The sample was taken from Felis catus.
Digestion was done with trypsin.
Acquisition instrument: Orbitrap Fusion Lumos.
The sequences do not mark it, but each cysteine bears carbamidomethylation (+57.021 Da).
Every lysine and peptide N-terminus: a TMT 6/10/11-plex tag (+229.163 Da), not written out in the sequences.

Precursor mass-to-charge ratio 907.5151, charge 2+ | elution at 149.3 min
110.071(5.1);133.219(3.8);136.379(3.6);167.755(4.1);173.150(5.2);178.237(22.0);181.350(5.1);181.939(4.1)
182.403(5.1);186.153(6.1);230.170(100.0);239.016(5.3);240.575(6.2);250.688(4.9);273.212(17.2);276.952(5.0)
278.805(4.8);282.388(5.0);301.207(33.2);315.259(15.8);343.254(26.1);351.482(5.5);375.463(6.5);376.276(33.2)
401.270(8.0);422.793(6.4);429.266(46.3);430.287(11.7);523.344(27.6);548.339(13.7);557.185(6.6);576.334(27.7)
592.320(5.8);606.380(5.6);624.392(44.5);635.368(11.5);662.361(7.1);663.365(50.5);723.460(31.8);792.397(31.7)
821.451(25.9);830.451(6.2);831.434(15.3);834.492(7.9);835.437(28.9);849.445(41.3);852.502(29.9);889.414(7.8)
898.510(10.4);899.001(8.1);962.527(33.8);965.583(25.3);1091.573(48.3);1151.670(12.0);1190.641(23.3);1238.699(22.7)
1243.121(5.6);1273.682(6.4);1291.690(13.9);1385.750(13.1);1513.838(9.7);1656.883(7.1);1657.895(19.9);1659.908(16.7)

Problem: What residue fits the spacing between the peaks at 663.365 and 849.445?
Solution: gap=186.080; residue=tryptophan (W); residue mass=186.079

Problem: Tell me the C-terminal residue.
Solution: K, lysine.

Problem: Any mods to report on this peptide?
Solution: Modifications to report: none.

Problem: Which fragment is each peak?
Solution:
376.276	y1 +K
523.344	y2 +F
624.392	y3 +T
723.460	y4 +V
852.502	y5 +E
965.583	y6 +I
1151.670	y7 +W
1238.699	y8 +S
1513.838	y10 +QF
301.207	b1 +A
429.266	b2 +Q
576.334	b3 +F
663.365	b4 +S
849.445	b5 +W
962.527	b6 +I
1091.573	b7 +E
1190.641	b8 +V
1291.690	b9 +T
606.380	y3-H2O
834.492	y5-H2O
831.434	b5-H2O
1273.682	b9-H2O
273.212	a1
401.270	a2
548.339	a3
635.368	a4
821.451	a5
898.510	p-H2O²⁺
899.001	p-NH3²⁺
230.170	cleaved tag

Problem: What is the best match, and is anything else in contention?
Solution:
#1 AQFSWIEVTFK, probability 99%